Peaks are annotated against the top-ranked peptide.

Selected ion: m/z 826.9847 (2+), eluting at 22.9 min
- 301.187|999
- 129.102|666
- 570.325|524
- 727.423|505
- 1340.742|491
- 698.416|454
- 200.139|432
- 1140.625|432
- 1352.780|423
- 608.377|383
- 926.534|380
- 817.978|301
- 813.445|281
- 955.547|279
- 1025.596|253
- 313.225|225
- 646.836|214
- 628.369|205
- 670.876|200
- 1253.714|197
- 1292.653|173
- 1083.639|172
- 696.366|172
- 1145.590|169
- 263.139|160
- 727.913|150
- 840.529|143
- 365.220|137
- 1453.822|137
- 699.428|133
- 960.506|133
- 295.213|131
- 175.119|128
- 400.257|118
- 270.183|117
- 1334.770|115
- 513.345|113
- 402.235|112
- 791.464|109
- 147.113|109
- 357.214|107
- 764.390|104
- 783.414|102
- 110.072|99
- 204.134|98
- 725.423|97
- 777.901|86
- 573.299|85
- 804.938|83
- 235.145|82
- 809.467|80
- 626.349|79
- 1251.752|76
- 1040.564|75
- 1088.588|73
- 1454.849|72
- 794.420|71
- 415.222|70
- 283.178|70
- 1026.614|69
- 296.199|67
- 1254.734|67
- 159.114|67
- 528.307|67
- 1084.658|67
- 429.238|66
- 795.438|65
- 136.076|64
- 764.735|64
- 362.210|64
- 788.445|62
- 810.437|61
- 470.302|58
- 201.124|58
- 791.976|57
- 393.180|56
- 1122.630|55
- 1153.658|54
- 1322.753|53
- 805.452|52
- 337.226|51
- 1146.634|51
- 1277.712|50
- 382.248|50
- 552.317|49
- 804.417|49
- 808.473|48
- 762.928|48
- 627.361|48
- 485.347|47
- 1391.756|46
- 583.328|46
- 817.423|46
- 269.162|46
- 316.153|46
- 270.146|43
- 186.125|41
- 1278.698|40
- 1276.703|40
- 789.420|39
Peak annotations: 147.113 y1 +K | 204.134 y2 +G | 301.187 y3 +P | 402.235 y4 +T | 570.325 y6 +PA | 698.416 y7 +K | 813.445 y8 +D | 926.534 y9 +L | 1025.596 y10 +V | 1140.625 y11 +D | 1253.714 y12 +L | 627.361 y12^2 | 1340.742 y13 +S | 670.876 y13^2 | 1453.822 y14 +I | 791.464 y15^2 +K | 200.139 b2 +AK | 313.225 b3 +I | 400.257 b4 +S | 513.345 b5 +L | 628.369 b6 +D | 727.423 b7 +V | 840.529 b8 +L | 955.547 b9 +D | 1083.639 b10 +K | 1352.780 b13 +PAT | 725.423 b14^2 +P | 129.102 y1-18 | 186.125 y2-18 | 283.178 y3-18 | 552.317 y6-18 | 795.438 y8-18 | 1122.630 y11-18 | 1322.753 y13-18 | 295.213 b3-18 | 296.199 b3-17 | 382.248 b4-18 | 1334.770 b13-18 | 485.347 a5 | 817.978 prec-18^2 | 201.124 internal IS | 270.146 internal PAT | 316.153 internal SLD | 357.214 internal LDK | 415.222 internal SLDV
Best hit: AKISLDVLDKPATPGK, confident
Chemical formula: C74H129N19O23 | Share of listed intensity explained: 66% | Bonds covered: 14 of 15 | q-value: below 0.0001 | Protein: Formate--tetrahydrofolate ligase (fhs, B2UN63) | Location: 45-60 | Neutral mass: 1651.955 Da
Likely interfering peptide: VYVFGQGDKETLAAR/2 at m/z 827.44, with 175.119 y1 | 263.139 b2 | 362.210 b3 | 960.506 y9 | 1145.590 y11 | 1292.653 y12

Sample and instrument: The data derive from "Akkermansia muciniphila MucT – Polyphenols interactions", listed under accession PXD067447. The specimen is from Akkermansia muciniphila ATCC BAA-835. Sample details: strain: MucT (ATCC BAA-835); material: cells; medium: basal medium; treatment: vehicle control; time: 21 h. enzyme=trypsin. Instrument: Orbitrap Exploris 480 (fragmentation by HCD).